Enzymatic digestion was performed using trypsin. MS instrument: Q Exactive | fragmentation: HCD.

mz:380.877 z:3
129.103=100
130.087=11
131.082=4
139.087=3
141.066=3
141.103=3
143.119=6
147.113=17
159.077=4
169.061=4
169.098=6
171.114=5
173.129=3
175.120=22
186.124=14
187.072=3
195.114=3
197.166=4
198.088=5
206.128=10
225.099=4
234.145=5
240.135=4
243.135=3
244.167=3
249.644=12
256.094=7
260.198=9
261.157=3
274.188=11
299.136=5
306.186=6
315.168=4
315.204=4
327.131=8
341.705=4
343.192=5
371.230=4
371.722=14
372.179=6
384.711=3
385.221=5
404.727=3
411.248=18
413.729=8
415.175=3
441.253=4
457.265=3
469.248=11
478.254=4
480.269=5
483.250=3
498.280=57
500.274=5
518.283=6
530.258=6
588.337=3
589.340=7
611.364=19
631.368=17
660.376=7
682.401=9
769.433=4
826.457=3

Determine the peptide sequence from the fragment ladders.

A precursor at m/z 380.877 with charge 3+ means a neutral mass of 1139.609 Da.

y series, C-terminal end first, starting from the mass of water plus a proton (19.018):
y1 175.120: +156.102 = R
y2 274.188: +99.068 = V
y3 411.248: +137.060 = H
y4 498.280: +87.032 = S
y5 611.364: +113.084 = L/I
y6 682.401: +71.037 = A
y7 769.433: +87.032 = S
y8 826.457: +57.024 = G
The whole peptide (MH+) lies 314.16 above the last y ion, matching possibly K + W

In the b series, reading runs from the N-terminus and begins at a proton (1.007):
b2 186.124: +185.117 = possibly G + K
b3 315.168: +129.044 = E
b? 530.258: +215.090 = possibly N + T, or Q + S

So far the sequence reads [185.117 Da]EGSALSHVR, with masses in place of the unread parts. L is written for L/I.

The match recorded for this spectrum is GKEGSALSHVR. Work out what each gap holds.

185.117 Da is GK, whose residues add up to 185.116.
Its calculated mass is 1139.605 Da, and the precursor gives 1139.609.

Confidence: 0.99
Matched peaks: 175.120 (y1); 274.188 (y2); 411.248 (y3); 206.128 (y3++); 498.280 (y4); 249.644 (y4++); 611.364 (y5); 306.186 (y5++); 682.401 (y6); 341.705 (y6++); 769.433 (y7); 385.221 (y7++); 826.457 (y8); 413.729 (y8++); 478.254 (y9++); 186.124 (b2); 315.168 (b3); 530.258 (b6); 480.269 (y4-H2O); 404.727 (y8-H2O++); 469.248 (y9-H2O++); 169.098 (b2-NH3); 131.082 (internal SA-CO); 141.066 (internal SA-H2O); 159.077 (internal SA); 169.061 (internal EG-H2O); 187.072 (internal EG); 225.099 (internal SH)